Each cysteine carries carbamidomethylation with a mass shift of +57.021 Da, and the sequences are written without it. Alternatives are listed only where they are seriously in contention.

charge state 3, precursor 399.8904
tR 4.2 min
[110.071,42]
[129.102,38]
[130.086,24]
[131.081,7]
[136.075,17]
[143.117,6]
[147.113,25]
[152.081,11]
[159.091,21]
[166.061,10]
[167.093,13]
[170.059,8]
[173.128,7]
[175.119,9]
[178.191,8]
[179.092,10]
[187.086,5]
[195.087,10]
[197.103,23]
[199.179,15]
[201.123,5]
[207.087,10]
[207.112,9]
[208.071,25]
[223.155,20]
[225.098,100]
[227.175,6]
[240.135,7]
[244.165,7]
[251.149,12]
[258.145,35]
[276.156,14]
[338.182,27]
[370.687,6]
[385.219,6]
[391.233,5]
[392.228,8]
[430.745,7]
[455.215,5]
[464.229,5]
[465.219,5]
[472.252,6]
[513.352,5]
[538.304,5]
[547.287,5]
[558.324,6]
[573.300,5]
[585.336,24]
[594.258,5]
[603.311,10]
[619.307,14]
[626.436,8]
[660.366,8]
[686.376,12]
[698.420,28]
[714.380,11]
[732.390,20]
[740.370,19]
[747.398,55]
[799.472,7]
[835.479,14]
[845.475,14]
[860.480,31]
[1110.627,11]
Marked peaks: 225.10 [b2+] | 747.40 [y6+] | 110.07 [H immonium] | 129.10 [y1-H2O+] | 258.15 [y2-H2O+] | 860.48 [y7+] | 338.18 [b3+] | 147.11 [y1+] | 130.09 [y1-NH3+] | 197.10 [a2+] | 223.16 [int(HI-CO)] | 199.18 [int(IL-CO)] | 276.16 [y2+] | 251.15 [int(HI)] | 1110.63 [y9+] | 207.09 [b2-H2O+] | 660.37 [y5+] | 173.13 [int(LS-CO)] | 430.75 [y7++] | 227.18 [int(IL)] | 385.22 [int(IRD)] | 472.25 [int(SIRD)] | 187.09 [y3-H2O++] | 201.12 [int(LS)] | 547.29 [y4+] | 538.30 [b5+]
Best candidate: SHILSIRDEK
Estimated probability: 99%
Alternative assignments: nothing close
Calculated monoisotopic mass: 1196.6513 Da; Mass error: -1.6 ppm; Share of listed intensity explained: 57%; Backbone bonds with an ion: 8 of 9; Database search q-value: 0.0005; Neutral mass: 1196.649 Da; Order not shown by the fragments: R7-D8

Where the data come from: Peptides were generated by digestion with trypsin. For these measurements the instrument was Orbitrap Fusion Lumos.